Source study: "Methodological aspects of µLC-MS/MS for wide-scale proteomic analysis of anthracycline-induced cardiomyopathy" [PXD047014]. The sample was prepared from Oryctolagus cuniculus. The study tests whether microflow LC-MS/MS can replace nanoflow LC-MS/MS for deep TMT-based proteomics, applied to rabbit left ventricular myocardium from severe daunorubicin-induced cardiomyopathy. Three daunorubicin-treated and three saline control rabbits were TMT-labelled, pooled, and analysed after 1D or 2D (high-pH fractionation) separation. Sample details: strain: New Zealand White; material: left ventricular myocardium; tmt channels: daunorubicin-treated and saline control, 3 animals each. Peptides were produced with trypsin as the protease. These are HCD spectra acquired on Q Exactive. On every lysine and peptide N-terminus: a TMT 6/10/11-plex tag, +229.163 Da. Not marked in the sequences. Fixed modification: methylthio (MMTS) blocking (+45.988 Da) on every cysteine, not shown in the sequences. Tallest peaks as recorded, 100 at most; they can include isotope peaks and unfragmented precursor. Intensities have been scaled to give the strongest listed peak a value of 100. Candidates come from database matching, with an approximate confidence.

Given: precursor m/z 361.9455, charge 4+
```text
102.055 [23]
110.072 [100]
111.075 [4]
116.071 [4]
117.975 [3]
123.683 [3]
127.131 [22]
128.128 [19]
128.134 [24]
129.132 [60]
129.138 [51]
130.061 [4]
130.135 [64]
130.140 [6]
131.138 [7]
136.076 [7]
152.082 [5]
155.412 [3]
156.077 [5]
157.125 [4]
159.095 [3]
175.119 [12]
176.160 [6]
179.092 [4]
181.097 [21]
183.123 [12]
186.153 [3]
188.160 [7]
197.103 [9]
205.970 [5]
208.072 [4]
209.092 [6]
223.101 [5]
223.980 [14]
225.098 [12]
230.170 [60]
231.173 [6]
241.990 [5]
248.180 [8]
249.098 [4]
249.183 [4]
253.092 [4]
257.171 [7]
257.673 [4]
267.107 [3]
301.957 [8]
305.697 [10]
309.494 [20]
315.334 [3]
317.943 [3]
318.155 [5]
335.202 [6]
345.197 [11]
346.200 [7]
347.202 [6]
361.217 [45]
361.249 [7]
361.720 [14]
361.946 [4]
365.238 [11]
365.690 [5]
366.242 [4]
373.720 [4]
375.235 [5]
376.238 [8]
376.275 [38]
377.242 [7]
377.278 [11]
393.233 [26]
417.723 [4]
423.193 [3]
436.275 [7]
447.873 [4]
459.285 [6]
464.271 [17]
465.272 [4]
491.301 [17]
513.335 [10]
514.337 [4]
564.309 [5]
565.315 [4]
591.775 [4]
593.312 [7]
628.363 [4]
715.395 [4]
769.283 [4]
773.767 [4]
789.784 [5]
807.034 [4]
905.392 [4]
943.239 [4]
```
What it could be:
1. YAEHSHDK - very strong, 99%
PTMs: only the fixed ones
Molecular formula: C58[13C]8H99N15[15N]2O19
Monoisotopic mass: 1443.7512 Da
Backbone bonds with an ion: 7 of 7
Observed mass: 1443.753 Da
Residues whose order the peaks leave open: none
Fragment matches: 376.275: y1, 491.301: y2, 628.363: y3, 715.395: y4, 393.233: b1, 464.271: b2, 593.312: b3, 365.690: b4^2, 417.723: y5-H2O^2, 365.238: a1, 436.275: a2, 361.946: precursor^4, 102.055: imm E, 110.072: imm H, 136.076: imm Y, 230.170: intact tag, 127.131: tag reporter, 128.128: tag reporter, 128.134: tag reporter, 129.132: tag reporter, 129.138: tag reporter, 130.135: tag reporter, 130.140: tag reporter, 131.138: tag reporter, 111.075: imm H M+1, 231.173: intact tag M+1, 366.242: a1 M+1, 377.278: y1 M+1, 465.272: b2 M+1